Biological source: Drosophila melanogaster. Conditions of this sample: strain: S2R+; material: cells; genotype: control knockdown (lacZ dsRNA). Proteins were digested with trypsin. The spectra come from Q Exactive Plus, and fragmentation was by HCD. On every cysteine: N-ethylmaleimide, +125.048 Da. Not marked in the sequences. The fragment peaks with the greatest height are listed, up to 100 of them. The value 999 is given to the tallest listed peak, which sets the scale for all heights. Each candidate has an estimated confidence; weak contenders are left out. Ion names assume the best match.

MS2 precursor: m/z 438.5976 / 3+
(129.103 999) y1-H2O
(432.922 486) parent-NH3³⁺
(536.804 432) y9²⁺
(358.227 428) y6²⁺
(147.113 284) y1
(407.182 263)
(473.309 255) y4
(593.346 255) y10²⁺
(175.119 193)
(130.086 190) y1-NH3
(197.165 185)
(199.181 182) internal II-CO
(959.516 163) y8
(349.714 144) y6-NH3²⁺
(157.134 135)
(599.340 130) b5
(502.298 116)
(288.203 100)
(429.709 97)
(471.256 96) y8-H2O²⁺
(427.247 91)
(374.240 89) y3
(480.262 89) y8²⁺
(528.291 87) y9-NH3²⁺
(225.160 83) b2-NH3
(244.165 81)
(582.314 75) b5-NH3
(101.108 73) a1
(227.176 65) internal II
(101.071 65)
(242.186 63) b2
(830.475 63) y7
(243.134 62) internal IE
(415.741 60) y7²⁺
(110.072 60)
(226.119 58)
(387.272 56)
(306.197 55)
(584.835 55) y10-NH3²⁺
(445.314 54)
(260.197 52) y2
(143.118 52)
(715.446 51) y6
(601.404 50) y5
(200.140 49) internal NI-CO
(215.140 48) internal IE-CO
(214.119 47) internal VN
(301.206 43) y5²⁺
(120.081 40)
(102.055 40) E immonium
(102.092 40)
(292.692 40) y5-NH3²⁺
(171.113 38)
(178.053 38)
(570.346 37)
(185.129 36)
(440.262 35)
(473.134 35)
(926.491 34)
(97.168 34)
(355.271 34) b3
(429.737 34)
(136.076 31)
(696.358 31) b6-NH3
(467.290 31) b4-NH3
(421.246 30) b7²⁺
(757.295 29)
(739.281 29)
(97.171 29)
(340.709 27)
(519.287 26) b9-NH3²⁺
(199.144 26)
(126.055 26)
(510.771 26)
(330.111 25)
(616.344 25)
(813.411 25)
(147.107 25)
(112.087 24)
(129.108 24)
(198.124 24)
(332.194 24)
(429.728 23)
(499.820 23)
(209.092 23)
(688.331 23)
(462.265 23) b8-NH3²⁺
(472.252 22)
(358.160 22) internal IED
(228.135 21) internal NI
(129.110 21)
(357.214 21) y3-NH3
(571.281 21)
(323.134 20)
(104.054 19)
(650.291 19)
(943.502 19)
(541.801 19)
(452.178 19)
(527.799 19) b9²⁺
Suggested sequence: KIIEDNKVNIK (99%)
PTMs: none | Mass error: -0.4 ppm | Protein match: Drosophila dodeca-satellite protein 1 (Dp1, Q9U982) | Location: 1171-1181 | Taxon: Drosophila melanogaster | Residues the ladder does not order: none